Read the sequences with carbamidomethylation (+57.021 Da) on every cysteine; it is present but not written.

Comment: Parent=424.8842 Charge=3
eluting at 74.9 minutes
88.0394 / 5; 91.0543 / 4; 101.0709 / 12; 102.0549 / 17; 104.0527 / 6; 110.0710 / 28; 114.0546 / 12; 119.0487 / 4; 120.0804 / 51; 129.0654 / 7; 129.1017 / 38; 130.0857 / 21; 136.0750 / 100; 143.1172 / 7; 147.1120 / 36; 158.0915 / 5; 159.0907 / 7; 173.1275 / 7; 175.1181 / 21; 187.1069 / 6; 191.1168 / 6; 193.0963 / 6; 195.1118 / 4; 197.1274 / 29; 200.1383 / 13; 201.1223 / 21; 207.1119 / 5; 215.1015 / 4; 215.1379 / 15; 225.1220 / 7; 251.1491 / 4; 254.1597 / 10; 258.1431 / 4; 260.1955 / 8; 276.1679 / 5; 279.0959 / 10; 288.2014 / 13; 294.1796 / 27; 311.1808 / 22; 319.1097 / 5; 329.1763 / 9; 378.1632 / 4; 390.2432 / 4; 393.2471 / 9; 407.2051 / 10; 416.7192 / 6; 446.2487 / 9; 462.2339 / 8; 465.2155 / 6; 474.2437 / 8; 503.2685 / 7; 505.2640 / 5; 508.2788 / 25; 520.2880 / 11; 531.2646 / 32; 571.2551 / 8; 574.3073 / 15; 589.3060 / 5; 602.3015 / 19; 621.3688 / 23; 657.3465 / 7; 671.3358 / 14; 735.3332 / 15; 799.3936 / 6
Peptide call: RPGYGAYDVFK
Confidence: 99%
Formula: C60H85N15O16 | Calculated mass: 1271.6299 Da | Matched intensity: 60% | Backbone bonds with an ion: 9 of 10 | From protein: Eukaryotic translation initiation factor 2 subunit 1 (EIF2S1, A0A671U9T7) | Measured neutral mass: 1271.631 Da
Annotated peaks: 88.0394 = Imm-D, 101.0709 = GA-28 internal, 120.0804 = Imm-F, 129.0654 = GA internal, 129.1017 = y1-18, 130.0857 = y1-17, 136.0750 = Imm-Y, 147.1120 = y1, 187.1069 = DV-28 internal, 197.1274 = y3^2, 215.1015 = DV internal, 254.1597 = b2, 276.1679 = y2-18, 279.0959 = YD internal, 294.1796 = y2, 311.1808 = b3, 378.1632 = YDV internal, 393.2471 = y3, 446.2487 = a4, 474.2437 = b4, 503.2685 = a5, 508.2788 = y4, 531.2646 = b5, 574.3073 = a6, 602.3015 = b6, 671.3358 = y5, 799.3936 = y7

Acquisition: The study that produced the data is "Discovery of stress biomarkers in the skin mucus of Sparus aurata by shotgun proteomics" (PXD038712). The sample was prepared from Sparus aurata. Experimental condition: material: skin mucus; treatment: hypoxia. The protease here was trypsin. Data were collected on Q Exactive.